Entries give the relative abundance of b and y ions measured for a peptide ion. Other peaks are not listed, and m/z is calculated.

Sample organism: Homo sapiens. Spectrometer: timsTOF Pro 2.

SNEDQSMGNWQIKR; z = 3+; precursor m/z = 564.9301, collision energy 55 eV
175.12 | 79 [y1] / 202.08 | 68 [b2] / 303.21 | 63 [y2] / 331.12 | 43 [b3] / 416.30 | 68 [y3] / 422.74 | 83 [y6^2] / 446.15 | 50 [b4] / 451.25 | 85 [y7^2] / 544.36 | 48 [y4] / 661.24 | 40 [b6] /
730.44 | 42 [y5] / 844.48 | 56 [y6] / 901.50 | 100 [y7] / 1032.54 | 78 [y8] / 1119.57 | 31 [y9]

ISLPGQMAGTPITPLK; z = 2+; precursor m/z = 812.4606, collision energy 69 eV
201.12 | 24 [b2] / 260.20 | 38 [y2] / 314.21 | 16 [b3] / 357.25 | 100 [y3] / 411.26 | 15 [b4] / 458.30 | 52 [y4] / 468.28 | 14 [b5] / 571.38 | 13 [y5] / 596.34 | 21 [b6] / 668.43 | 52 [y6] /
727.38 | 15 [b7] / 769.48 | 12 [y7] / 798.42 | 15 [b8] / 826.50 | 58 [y8] / 855.44 | 12 [b9] / 897.54 | 61 [y9] / 956.49 | 11 [b10] / 1028.58 | 41 [y10] / 1156.64 | 21 [y11] / 1166.62 | 5 [b12] /
1213.66 | 36 [y12] / 1267.67 | 6 [b13] / 1310.71 | 29 [y13] / 1364.72 | 10 [b14] / 1423.80 | 13 [y14] / 1510.83 | 7 [y15]

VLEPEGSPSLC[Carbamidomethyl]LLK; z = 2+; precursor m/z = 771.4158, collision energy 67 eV
213.16 | 82 [b2] / 260.20 | 82 [y2] / 439.26 | 54 [b4] / 533.31 | 69 [y4] / 712.35 | 21 [b7] / 830.48 | 100 [y7] / 917.51 | 81 [y8] / 974.53 | 28 [y9] / 1103.58 | 96 [y10] / 1169.55 | 39 [b11] /
1200.63 | 36 [y11] / 1329.67 | 21 [y12]